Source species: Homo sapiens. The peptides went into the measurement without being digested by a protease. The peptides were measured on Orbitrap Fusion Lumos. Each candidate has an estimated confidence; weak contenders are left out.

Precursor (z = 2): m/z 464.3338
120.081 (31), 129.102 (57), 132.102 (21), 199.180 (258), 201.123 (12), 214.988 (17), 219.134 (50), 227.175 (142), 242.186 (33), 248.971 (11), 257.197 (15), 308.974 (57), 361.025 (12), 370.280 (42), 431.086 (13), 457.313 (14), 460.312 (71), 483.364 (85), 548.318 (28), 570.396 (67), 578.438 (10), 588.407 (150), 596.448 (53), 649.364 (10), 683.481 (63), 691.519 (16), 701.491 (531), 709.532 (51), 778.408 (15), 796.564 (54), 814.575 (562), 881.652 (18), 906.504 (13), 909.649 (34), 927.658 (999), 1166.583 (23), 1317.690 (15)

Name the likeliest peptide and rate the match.
ILLKKISL
Certainty: firm

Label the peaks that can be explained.
y1 at 132.102 | a2 at 199.180 | y2-H2O at 201.123 | y2 at 219.134 | b2 at 227.175 | internal LK at 242.186 | internal KK at 257.197 | internal LKK at 370.280 | internal KKIS at 457.313 | y4 at 460.312 | internal LLKK at 483.364 | y5-H2O at 570.396 | b5-H2O at 578.438 | y5 at 588.407 | b5 at 596.448 | y6-H2O at 683.481 | b6-H2O at 691.519 | y6 at 701.491 | b6 at 709.532 | b7 at 796.564 | y7 at 814.575 | p at 927.658